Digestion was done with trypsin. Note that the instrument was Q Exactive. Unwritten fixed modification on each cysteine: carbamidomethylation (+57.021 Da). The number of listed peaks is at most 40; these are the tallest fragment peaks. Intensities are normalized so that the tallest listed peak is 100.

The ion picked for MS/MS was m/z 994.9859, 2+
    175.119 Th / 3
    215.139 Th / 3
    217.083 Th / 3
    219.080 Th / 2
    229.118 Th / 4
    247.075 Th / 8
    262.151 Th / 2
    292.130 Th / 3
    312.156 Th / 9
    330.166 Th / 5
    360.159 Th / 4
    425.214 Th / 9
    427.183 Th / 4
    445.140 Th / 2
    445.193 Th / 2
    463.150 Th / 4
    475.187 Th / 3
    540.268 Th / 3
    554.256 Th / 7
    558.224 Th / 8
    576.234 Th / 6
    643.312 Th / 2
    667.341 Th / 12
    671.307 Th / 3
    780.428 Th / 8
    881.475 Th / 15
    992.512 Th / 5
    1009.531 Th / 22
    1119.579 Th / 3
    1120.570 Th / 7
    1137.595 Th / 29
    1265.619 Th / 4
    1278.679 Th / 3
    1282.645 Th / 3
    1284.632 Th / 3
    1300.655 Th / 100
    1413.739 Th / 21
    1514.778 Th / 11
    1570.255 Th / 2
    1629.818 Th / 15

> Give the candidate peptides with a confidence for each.
#1 MDIDTIYQQTILEYSR | 99%

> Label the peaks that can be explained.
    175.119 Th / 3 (y1)
    215.139 Th / 3 (int. TI)
    217.083 Th / 3 (int. DT)
    219.080 Th / 2 (a2)
    229.118 Th / 4 (int. DI)
    247.075 Th / 8 (b2)
    262.151 Th / 2 (y2)
    292.130 Th / 3 (int. YQ)
    312.156 Th / 9 (int. IDT-H2O)
    330.166 Th / 5 (int. IDT)
    360.159 Th / 4 (b3)
    425.214 Th / 9 (y3)
    427.183 Th / 4 (?)
    445.140 Th / 2 (?)
    445.193 Th / 2 (int. DIDT)
    463.150 Th / 4 (?)
    475.187 Th / 3 (b4)
    540.268 Th / 3 (?)
    554.256 Th / 7 (y4)
    558.224 Th / 8 (b5-H2O)
    576.234 Th / 6 (b5)
    643.312 Th / 2 (?)
    667.341 Th / 12 (y5)
    671.307 Th / 3 (b6-H2O)
    780.428 Th / 8 (y6)
    881.475 Th / 15 (y7)
    992.512 Th / 5 (y8-NH3)
    1009.531 Th / 22 (y8)
    1119.579 Th / 3 (y9-H2O)
    1120.570 Th / 7 (y9-NH3)
    1137.595 Th / 29 (y9)
    1265.619 Th / 4 (?)
    1278.679 Th / 3 (?)
    1282.645 Th / 3 (y10-H2O)
    1284.632 Th / 3 (?)
    1300.655 Th / 100 (y10)
    1413.739 Th / 21 (y11)
    1514.778 Th / 11 (y12)
    1570.255 Th / 2 (?)
    1629.818 Th / 15 (y13)

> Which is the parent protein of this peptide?
SUF system FeS assembly protein, NifU family (FUT82_16930, A0A0B7GW79, Treponema phagedenis), residues 1 to 16.

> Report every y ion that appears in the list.
y1, y2, y3, y4, y5, y6, y7, y8, y9, y10, y11, y12 and y13.

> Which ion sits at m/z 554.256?
The peak at m/z 554.256 comes from y4, that is, the last 4 residues (EYSR), charge 1+.